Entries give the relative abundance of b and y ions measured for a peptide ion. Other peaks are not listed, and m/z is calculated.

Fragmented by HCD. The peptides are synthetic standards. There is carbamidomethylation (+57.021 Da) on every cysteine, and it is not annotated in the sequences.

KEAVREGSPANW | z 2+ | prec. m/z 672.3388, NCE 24
205.097 12 y1
258.145 4 b2
319.140 27 y2
329.182 2 b3
390.177 1 y3
428.250 3 b4
429.227 1 b8^2+
477.754 3 b9^2+
487.230 25 y4
513.272 13 b10^2+
570.294 100 b11^2+
574.262 3 y5
584.352 4 b5
608.291 1 y11^2+
631.283 2 y6
713.394 5 b6
760.326 1 y7
770.416 4 b7
857.448 20 b8
916.427 6 y8
954.500 1 b9
1015.496 3 y9
1025.537 24 b10
1086.533 15 y10
1139.580 10 b11
1215.575 14 y11

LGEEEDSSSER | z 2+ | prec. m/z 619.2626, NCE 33
171.113 46 b2
175.119 34 y1
300.155 28 b3
391.194 20 y3
429.198 16 b4
478.226 28 y4
565.258 72 y5
680.285 85 y6
809.327 92 y7
938.370 73 y8
1067.412 32 y9
1124.434 100 y10

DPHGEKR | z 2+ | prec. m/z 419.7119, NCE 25
175.119 7 y1
213.087 1 b2
303.214 7 y2
313.672 75 y5^2+
350.146 3 b3
362.198 100 y6^2+
489.278 15 y4
536.210 1 b5
626.337 8 y5

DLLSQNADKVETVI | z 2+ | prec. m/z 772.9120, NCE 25
132.102 14 y1
229.118 90 b2
231.170 60 y2
332.218 15 y3
342.202 58 b3
429.234 23 b4
461.261 9 y4
493.251 20 b9^2+
542.785 20 b10^2+
557.293 10 b5
607.307 50 b11^2+
657.830 100 b12^2+
671.336 16 b6
688.424 6 y6
707.365 16 b13^2+
742.373 17 b7
803.451 11 y7
857.400 16 b8
874.488 12 y8
985.495 32 b9
988.531 26 y9
1084.563 48 b10
1116.589 14 y10
1203.622 36 y11
1213.606 60 b11
1314.654 72 b12
1316.706 5 y12
1413.722 9 b13

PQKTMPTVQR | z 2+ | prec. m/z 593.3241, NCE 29
226.119 84 b2
354.214 10 b3
455.261 8 b4
480.768 13 y8^2+
600.346 63 y5
731.387 22 y6
832.435 85 y7
960.530 100 y8

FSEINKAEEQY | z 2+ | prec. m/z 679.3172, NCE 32
182.081 100 y1
235.108 90 b2
310.140 32 y2
364.150 76 b3
439.182 4 y3
477.234 17 b4
524.751 6 b9^2+
591.277 16 b5
639.262 3 y5
719.372 12 b6
767.357 38 y6
790.409 36 b7
881.400 67 y7
919.452 51 b8
994.484 36 y8
1048.495 39 b9
1123.527 23 y9
1176.553 11 b10
1210.559 24 y10